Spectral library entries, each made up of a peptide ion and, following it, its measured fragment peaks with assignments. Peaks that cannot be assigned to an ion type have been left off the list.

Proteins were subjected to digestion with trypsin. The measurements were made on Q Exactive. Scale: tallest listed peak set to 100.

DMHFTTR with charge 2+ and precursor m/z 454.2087
BEGIN PEAKS
88.040 (rel. int. 8) (a1)
104.054 (rel. int. 6) (M immonium)
110.072 (rel. int. 85) (H immonium)
120.081 (rel. int. 7) (F immonium)
175.119 (rel. int. 16) (y1)
219.080 (rel. int. 12) (a2)
366.122 (rel. int. 9) (b3-18)
377.214 (rel. int. 22) (y3)
384.134 (rel. int. 13) (b3)
524.283 (rel. int. 97) (y4)
661.343 (rel. int. 100) (y5)
END PEAKS
Estimated probability: 95%

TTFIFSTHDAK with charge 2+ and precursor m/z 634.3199
BEGIN PEAKS
110.072 (rel. int. 6) (H immonium)
120.081 (rel. int. 64) (F immonium)
129.103 (rel. int. 7) (y1-18)
130.087 (rel. int. 19) (y1-17)
147.113 (rel. int. 5) (y1)
175.108 (rel. int. 18) (a2)
185.092 (rel. int. 22) (b2-18)
203.103 (rel. int. 15) (b2)
218.150 (rel. int. 8) (y2)
221.129 (rel. int. 6) (TF-28 internal)
233.165 (rel. int. 25) (FI-28 internal)
239.114 (rel. int. 2) (TH internal)
249.124 (rel. int. 4) (TF internal)
253.093 (rel. int. 9) (HD internal)
261.160 (rel. int. 7) (FI internal)
324.130 (rel. int. 2) (HDA internal)
332.161 (rel. int. 35) (b3-18)
333.177 (rel. int. 5) (y3)
350.171 (rel. int. 8) (b3)
354.142 (rel. int. 6) (THD internal)
425.179 (rel. int. 2) (THDA internal)
441.172 (rel. int. 8) (STHD internal)
452.224 (rel. int. 3) (y4-18)
470.237 (rel. int. 16) (y4)
473.215 (rel. int. 5) (FSTH internal)
571.284 (rel. int. 11) (y5)
640.307 (rel. int. 1) (y6-18)
658.316 (rel. int. 33) (y6)
787.374 (rel. int. 11) (y7-18)
805.384 (rel. int. 100) (y7)
918.469 (rel. int. 39) (y8)
1047.517 (rel. int. 1) (y9-18)
1065.537 (rel. int. 25) (y9)
END PEAKS
Estimated probability: 99%

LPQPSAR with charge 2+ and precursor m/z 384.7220
BEGIN PEAKS
60.045 (rel. int. 6) (S immonium)
70.066 (rel. int. 46) (P immonium)
84.045 (rel. int. 4) (Q-17 immonium)
86.097 (rel. int. 20) (L/I immonium)
175.119 (rel. int. 12) (y1)
183.149 (rel. int. 6) (a2)
185.092 (rel. int. 1) (PS internal)
198.124 (rel. int. 10) (PQ-28 internal)
207.113 (rel. int. 5) (y4-17^2)
211.144 (rel. int. 4) (b2)
215.624 (rel. int. 2) (y4^2)
226.119 (rel. int. 28) (PQ internal)
229.130 (rel. int. 4) (y2-17)
246.156 (rel. int. 4) (y2)
315.178 (rel. int. 4) (y3-18)
321.192 (rel. int. 2) (b3-18)
333.188 (rel. int. 4) (y3)
412.230 (rel. int. 3) (y4-18)
413.214 (rel. int. 5) (y4-17)
430.241 (rel. int. 100) (y4)
541.273 (rel. int. 9) (y5-17)
558.299 (rel. int. 15) (y5)
638.325 (rel. int. 11) (y6-17)
655.352 (rel. int. 31) (y6)
END PEAKS
Estimated probability: 99%